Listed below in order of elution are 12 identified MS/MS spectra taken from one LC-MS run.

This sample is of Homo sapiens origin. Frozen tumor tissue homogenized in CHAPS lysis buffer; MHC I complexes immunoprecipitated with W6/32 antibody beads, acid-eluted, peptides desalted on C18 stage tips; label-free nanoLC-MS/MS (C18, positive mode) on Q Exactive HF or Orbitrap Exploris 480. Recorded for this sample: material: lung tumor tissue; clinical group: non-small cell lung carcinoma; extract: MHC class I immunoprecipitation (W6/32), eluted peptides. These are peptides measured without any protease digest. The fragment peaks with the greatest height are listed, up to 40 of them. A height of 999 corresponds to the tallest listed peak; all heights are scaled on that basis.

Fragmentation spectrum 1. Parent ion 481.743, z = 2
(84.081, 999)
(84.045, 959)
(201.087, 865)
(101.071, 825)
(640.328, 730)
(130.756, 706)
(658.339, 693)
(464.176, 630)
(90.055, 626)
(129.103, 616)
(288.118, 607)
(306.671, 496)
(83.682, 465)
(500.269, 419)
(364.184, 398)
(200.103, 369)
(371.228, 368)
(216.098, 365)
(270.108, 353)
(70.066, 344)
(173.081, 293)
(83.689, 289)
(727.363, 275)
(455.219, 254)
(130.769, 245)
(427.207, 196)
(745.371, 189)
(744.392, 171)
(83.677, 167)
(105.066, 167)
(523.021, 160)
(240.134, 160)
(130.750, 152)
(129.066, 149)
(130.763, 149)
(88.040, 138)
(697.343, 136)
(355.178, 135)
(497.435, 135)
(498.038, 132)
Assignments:
imm(K-NH3) 84.08
imm(E-H2O) 84.05
y2-NH3 201.09
imm(Q) 101.07
b6-H2O 640.33
b6 658.34
y1 90.06
y3-NH3 288.12
b4 500.27
b7-H2O 2+ 364.18
y2-H2O 200.10
b3 371.23
b7-H2O 727.36
b7 745.37
b2-H2O 240.13
Assignment: KELEGTSQA (confidence 99%)
Monoisotopic mass: 961.4716 Da | Explained intensity: 55%

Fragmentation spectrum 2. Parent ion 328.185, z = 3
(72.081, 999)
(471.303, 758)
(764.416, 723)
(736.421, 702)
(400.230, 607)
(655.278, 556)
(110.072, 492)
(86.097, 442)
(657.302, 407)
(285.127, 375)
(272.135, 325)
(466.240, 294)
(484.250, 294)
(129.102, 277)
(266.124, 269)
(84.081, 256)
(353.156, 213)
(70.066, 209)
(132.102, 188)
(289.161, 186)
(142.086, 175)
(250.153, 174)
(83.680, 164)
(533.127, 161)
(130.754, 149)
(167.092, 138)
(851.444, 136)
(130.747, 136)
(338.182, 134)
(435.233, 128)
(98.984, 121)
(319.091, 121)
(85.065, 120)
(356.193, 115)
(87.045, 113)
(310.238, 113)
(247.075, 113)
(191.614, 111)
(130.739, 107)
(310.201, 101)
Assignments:
imm(V) 72.08
b7 764.42
a7 736.42
b3 400.23
imm(H) 110.07
imm(L/I) 86.10
b2 272.14
y5-H2O 466.24
y5 484.25
int(AGH) 266.12
imm(K-NH3) 84.08
int(AGHS) 353.16
y1 132.10
b4 2+ 250.15
b8 851.44
y3-H2O 338.18
y3 356.19
b3-H2O 2+ 191.61
Assignment: RDKVAGHSL (confidence 99%)
Monoisotopic mass: 981.5356 Da | Explained intensity: 58%

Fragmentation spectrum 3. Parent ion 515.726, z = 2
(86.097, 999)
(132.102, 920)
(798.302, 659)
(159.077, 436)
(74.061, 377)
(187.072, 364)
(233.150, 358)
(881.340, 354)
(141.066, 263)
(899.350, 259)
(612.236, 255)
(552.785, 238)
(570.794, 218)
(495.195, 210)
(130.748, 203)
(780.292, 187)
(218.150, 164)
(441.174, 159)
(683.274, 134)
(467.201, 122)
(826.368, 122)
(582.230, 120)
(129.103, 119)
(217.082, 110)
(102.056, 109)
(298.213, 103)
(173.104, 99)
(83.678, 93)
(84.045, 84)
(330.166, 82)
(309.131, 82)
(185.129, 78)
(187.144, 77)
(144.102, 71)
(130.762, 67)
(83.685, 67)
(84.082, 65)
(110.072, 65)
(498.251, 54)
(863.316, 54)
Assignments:
imm(L/I) 86.10
y1 132.10
b8 798.30
a2 159.08
imm(T) 74.06
b2 187.07
y2 233.15
b9-H2O 881.34
b9 899.35
b5 495.20
b8-H2O 780.29
b9-H2O 2+ 441.17
b7 683.27
a5 467.20
y8-H2O 826.37
b6 582.23
int(TD) 217.08
imm(E) 102.06
imm(E-H2O) 84.05
y3-H2O 330.17
int(NGH) 309.13
imm(H) 110.07
Assignment: GENGHSTDTL (confidence 99%)
Monoisotopic mass: 1029.4363 Da | Explained intensity: 73%

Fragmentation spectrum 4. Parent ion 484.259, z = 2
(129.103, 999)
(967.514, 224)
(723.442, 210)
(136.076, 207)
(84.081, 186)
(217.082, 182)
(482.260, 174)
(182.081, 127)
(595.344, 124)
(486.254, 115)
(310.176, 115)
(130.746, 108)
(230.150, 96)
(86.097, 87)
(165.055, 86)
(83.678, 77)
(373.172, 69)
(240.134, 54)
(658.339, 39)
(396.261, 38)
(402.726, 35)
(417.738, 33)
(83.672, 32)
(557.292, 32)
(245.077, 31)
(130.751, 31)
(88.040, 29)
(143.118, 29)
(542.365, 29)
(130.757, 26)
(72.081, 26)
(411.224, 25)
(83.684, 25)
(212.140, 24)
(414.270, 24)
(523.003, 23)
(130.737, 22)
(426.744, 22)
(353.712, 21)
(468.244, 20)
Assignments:
precursor 967.51
y6 723.44
imm(Y) 136.08
imm(K-NH3) 84.08
a2 217.08
y4 482.26
y1 182.08
y5 595.34
b4 486.25
y2 310.18
int(TK) 230.15
imm(L/I) 86.10
b3 373.17
b6 658.34
y7-H2O 2+ 417.74
b5 557.29
b2 245.08
a1 88.04
y3 411.22
int(TK-H2O) 212.14
int(KIAT) 414.27
y7 2+ 426.74
y6-NH3 2+ 353.71
b4-H2O 468.24
Assignment: DEKIATKY (confidence 99%)
Monoisotopic mass: 966.5022 Da | Explained intensity: 57%

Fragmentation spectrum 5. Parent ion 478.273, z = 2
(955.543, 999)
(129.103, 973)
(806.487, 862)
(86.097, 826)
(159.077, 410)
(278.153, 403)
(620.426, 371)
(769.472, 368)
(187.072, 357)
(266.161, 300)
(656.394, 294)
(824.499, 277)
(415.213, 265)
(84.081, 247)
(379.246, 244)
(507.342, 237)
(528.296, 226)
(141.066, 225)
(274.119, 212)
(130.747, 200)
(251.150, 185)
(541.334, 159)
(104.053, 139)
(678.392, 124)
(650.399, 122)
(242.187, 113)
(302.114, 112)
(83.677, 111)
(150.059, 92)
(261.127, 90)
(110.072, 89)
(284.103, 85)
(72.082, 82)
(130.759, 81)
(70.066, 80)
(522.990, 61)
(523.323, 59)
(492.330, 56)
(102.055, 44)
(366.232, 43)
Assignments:
precursor 955.54
b7 806.49
imm(L/I) 86.10
a2 159.08
y2 278.15
y6 769.47
b2 187.07
int(HK) 266.16
y5 656.39
y3 415.21
imm(K-NH3) 84.08
int(KIH) 379.25
int(KIHK) 507.34
y4 528.30
int(IH) 251.15
b5 541.33
imm(M) 104.05
b6 678.39
a6 650.40
int(IK) 242.19
y1 150.06
y2-NH3 261.13
imm(H) 110.07
b5-H2O 523.32
int(IKIH) 492.33
imm(E) 102.06
Assignment: GEIKIHKM (confidence 99%)
Monoisotopic mass: 954.5321 Da | Explained intensity: 72%

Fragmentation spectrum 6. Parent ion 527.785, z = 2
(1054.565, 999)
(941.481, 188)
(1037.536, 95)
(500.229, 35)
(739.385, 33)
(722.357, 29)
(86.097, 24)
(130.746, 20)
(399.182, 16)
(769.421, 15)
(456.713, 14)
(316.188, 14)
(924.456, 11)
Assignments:
precursor 1054.57
b6 739.39
b6-NH3 722.36
imm(L/I) 86.10
y7 769.42
y3 316.19
Assignment: REAPERPSL (confidence 90%)
Monoisotopic mass: 1053.5567 Da | Explained intensity: 75%

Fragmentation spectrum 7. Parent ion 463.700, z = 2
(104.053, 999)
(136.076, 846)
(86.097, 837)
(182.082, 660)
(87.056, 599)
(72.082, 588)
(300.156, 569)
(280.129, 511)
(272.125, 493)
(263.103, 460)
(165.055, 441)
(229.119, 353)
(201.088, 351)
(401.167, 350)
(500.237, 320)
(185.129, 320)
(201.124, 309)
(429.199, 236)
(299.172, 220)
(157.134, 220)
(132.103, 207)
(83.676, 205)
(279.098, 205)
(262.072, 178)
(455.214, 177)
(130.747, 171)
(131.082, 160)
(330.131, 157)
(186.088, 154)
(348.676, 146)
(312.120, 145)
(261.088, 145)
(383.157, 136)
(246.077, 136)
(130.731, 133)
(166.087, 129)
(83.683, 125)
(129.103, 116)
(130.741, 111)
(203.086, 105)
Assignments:
imm(M) 104.05
imm(Y) 136.08
y1 182.08
imm(N) 87.06
imm(V) 72.08
b3 300.16
int(AEA) 272.13
b2 229.12
int(EAEA) 401.17
b5 500.24
a2 201.12
b4 429.20
y2-NH3 279.10
int(EAE) 330.13
int(EAE-H2O) 312.12
Assignment: VEAEAMNY (confidence 98%)
Monoisotopic mass: 925.3851 Da | Explained intensity: 54%

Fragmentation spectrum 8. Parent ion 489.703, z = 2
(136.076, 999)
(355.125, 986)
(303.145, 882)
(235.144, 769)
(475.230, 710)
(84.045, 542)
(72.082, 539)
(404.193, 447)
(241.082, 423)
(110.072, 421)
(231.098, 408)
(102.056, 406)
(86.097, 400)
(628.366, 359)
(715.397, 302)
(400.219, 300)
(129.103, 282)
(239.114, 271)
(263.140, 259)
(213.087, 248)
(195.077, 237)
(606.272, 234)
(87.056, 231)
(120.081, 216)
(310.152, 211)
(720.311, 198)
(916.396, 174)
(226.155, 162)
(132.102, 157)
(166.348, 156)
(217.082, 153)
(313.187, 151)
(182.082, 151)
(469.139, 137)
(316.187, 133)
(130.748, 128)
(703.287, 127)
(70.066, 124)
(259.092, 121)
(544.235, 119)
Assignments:
b3-H2O 355.13
y2 303.15
y4 475.23
imm(E-H2O) 84.05
y3 404.19
b2-H2O 241.08
imm(H) 110.07
a2 231.10
a1 102.06
int(TH) 239.11
y5 606.27
imm(N) 87.06
imm(F) 120.08
int(ATH) 310.15
y6 720.31
y6-NH3 703.29
b2 259.09
Assignment: EENMATHF (confidence 99%)
Monoisotopic mass: 977.3913 Da | Explained intensity: 51%

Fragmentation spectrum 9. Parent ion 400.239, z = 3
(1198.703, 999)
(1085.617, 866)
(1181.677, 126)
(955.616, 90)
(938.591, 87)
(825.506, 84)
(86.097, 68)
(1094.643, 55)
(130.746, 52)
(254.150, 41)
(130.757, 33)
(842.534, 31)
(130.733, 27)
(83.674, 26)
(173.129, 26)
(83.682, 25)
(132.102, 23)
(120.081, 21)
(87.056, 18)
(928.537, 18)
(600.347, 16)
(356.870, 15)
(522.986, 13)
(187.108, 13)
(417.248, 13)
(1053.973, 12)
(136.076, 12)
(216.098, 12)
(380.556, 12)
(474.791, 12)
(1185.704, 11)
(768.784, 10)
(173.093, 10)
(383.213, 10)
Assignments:
precursor 1198.70
y7 955.62
y7-NH3 938.59
y6-NH3 825.51
imm(L/I) 86.10
y6 842.53
y1 132.10
a1 87.06
y3 417.25
a2 216.10
Assignment: NEIRRLERL (confidence 85%); else another sequence or form (confidence 15%)
Monoisotopic mass: 1197.6942 Da | Explained intensity: 49%

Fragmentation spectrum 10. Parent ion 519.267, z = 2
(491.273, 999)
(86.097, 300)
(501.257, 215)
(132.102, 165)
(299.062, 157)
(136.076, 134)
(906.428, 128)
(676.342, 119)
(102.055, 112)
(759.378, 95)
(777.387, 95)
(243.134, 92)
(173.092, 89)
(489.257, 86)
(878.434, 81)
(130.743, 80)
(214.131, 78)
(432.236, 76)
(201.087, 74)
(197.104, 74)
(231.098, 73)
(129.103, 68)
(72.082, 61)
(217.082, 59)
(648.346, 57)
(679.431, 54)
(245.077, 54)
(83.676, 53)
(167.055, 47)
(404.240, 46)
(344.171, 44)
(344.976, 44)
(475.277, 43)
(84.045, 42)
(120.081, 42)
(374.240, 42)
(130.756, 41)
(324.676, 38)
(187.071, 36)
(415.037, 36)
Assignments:
imm(L/I) 86.10
y1 132.10
imm(Y) 136.08
b8 906.43
b6 676.34
imm(E) 102.06
b7-H2O 759.38
b7 777.39
y2-H2O 243.13
a8 878.43
imm(V) 72.08
a6 648.35
imm(E-H2O) 84.05
b2 187.07
Assignment: GEYRAVTEL (confidence 99%)
Monoisotopic mass: 1036.5189 Da | Explained intensity: 36%

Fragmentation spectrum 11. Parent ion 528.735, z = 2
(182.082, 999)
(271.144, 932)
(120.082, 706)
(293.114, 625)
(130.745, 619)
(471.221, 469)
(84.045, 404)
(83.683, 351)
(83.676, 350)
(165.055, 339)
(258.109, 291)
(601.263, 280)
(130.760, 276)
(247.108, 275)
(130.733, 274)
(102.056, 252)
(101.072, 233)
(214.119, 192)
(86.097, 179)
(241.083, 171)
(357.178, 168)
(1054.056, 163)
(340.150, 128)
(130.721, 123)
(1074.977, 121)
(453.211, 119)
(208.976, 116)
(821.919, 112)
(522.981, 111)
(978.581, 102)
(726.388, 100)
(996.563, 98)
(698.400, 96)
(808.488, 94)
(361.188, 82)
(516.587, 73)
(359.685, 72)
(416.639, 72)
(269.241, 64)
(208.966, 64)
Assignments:
y1 182.08
imm(F) 120.08
y2-H2O 293.11
b4 471.22
imm(E-H2O) 84.05
b2 258.11
b5-NH3 601.26
imm(E) 102.06
a1 101.07
int(VN) 214.12
b2-NH3 241.08
b3 357.18
b3-NH3 340.15
b4-H2O 453.21
int(VNF) 361.19
Assignment: QEVNFQEY (confidence 99%)
Monoisotopic mass: 1055.4560 Da | Explained intensity: 50%

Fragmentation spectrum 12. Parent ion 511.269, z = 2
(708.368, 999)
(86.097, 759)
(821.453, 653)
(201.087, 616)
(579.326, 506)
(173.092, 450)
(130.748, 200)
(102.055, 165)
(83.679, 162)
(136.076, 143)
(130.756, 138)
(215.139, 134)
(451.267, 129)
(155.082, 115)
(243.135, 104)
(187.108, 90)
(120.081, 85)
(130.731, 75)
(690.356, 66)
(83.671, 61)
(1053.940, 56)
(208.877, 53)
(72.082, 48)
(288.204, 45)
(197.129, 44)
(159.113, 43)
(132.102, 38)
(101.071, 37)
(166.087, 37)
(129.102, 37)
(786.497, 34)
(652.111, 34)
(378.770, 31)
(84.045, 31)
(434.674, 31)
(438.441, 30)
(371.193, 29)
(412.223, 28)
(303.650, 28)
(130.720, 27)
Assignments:
y5 708.37
imm(L/I) 86.10
y6 821.45
b2 201.09
y4 579.33
a2 173.09
imm(E) 102.06
imm(Y) 136.08
int(EI-CO) 215.14
y3 451.27
int(EI) 243.14
y5-H2O 690.36
y2 288.20
y1 132.10
imm(Q) 101.07
imm(E-H2O) 84.05
int(IEQ) 371.19
Assignment: AEIEQYRL (confidence 99%)
Monoisotopic mass: 1020.5240 Da | Explained intensity: 77%